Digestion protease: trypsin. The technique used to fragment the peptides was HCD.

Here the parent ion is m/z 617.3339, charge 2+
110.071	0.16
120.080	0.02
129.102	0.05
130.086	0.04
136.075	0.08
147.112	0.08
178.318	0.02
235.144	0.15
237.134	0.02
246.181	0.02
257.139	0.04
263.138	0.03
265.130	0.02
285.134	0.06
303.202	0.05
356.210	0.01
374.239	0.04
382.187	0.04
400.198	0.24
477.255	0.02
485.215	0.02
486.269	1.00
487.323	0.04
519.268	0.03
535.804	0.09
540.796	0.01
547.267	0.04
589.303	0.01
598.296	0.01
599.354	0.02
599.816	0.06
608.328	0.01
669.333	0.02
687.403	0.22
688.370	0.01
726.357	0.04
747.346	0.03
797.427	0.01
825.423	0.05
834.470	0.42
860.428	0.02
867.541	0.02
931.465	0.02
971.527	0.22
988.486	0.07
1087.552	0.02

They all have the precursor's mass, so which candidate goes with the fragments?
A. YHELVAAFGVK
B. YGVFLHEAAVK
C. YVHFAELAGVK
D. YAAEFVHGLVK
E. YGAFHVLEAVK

Answer: C

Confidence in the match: almost certain
Peaks accounted for:
486.27,y9++
834.47,y8+
400.20,b3+
687.40,y7+
971.53,y9+
110.07,imm(H)
235.14,a2+
535.80,y10++
147.11,y1+
136.08,imm(Y)
988.49,b9+
285.13,int HF
303.20,y3+
129.10,y1-H2O+
382.19,b3-H2O+
257.14,int HF-CO
374.24,y4+
130.09,y1-NH3+
487.32,y5+
547.27,b4+
747.35,b6+
263.14,b2+
519.27,a4+
1087.55,b10+
860.43,b7+
237.13,int VH
485.22,int HFAE
931.47,b8+
246.18,y2+
120.08,imm(F)
608.33,p-H2O++